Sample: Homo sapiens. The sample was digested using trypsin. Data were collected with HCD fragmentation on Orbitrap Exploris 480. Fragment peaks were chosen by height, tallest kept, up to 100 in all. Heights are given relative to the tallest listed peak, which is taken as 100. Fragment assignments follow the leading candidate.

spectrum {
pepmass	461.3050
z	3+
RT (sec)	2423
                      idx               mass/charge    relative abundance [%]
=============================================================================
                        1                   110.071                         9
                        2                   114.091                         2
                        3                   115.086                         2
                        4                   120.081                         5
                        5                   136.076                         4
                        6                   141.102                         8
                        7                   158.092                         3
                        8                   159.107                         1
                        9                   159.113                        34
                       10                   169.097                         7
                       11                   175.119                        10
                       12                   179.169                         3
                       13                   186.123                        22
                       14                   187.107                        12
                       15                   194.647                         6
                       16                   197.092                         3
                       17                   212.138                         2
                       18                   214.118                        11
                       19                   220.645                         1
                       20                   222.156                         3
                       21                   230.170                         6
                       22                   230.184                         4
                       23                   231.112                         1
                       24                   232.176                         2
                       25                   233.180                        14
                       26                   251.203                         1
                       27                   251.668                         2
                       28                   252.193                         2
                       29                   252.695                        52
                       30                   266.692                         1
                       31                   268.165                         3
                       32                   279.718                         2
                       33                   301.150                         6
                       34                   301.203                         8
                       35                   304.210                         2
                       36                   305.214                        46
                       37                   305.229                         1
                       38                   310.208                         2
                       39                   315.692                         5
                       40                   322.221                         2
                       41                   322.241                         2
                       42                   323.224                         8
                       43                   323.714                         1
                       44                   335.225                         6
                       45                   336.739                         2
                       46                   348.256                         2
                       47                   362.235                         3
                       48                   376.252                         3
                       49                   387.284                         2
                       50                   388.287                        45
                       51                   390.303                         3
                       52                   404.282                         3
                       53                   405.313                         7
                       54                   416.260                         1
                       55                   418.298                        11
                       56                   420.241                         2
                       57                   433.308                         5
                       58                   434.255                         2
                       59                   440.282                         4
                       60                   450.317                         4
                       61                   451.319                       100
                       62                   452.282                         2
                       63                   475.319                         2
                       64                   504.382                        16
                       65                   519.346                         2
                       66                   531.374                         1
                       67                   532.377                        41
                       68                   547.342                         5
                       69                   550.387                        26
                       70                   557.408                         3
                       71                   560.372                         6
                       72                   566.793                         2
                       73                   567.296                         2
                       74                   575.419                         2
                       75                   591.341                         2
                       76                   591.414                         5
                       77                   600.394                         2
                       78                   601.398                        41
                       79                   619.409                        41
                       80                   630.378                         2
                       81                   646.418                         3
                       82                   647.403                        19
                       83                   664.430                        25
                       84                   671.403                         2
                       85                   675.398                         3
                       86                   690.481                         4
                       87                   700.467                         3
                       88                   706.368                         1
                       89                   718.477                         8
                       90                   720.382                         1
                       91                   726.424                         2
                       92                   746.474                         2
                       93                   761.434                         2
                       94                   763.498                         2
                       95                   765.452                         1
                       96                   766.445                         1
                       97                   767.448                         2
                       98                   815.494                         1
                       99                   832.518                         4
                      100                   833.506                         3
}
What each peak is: int VS-CO at 159.113, int VS-H2O at 169.097, int VN-CO at 186.123, int VS at 187.107, int VN at 214.118, b2++ at 266.692, int SVN at 301.150, b3-H2O++ at 301.203, tag ion at 305.214, b3++ at 310.208, a1 at 405.313, y1-H2O at 433.308, y1 at 451.319, a2 at 504.382, b2 at 532.377, y2 at 550.387, a3 at 591.414, b3-H2O at 601.398, b3 at 619.409, y3-H2O at 646.418, y3-NH3 at 647.403, y3 at 664.430, a4 at 690.481, b4-H2O at 700.467, b4 at 718.477, y4-NH3 at 746.474, y4 at 763.498, b5-NH3 at 815.494, b5 at 832.518, y5-NH3 at 833.506
Putative peptide: K(+304.21)VSVNVK(+304.21), uncertain; else (+304.21)-KVSVNVK(+304.21), outside chance